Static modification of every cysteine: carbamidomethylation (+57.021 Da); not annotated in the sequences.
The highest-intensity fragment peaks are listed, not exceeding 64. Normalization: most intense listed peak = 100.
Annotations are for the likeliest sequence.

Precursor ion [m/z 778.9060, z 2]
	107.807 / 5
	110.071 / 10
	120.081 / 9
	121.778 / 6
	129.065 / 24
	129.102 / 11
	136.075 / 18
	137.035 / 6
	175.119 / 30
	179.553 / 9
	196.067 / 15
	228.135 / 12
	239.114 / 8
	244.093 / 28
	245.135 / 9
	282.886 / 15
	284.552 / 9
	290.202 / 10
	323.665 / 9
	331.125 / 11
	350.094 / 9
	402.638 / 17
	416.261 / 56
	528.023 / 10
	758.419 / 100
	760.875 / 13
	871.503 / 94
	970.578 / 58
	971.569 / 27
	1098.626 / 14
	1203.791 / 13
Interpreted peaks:
b2	129.07
y1	175.12
int(QV)	228.14
b3	244.09
b4	331.13
y3	416.26
y6	758.42
y7	871.50
y8	970.58
y9	1098.63
Candidates, best first:
1) GADSQQVINIDQLR (confident, 99%)
Theoretical neutral mass: 1555.7954 Da
Cleavages seen: 9 of 13
Protein match: Glutamyl-tRNA(Gln) amidotransferase subunit B, mitochondrial (Gatb, Q99JT1)
Position in protein: 357-370
Species: Mus musculus
Order taken from the database: G1-A2, N9-D11, Q12-L13

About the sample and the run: Sample source (organism): Mus musculus. Conditions of this sample: material: heart mitochondria; extract: digitonin, BN-PAGE gel slices. Digestion protease: trypsin. Instrument of acquisition: Q Exactive. Fragment peaks have been charge-reduced to 1+ wherever their charge could be determined.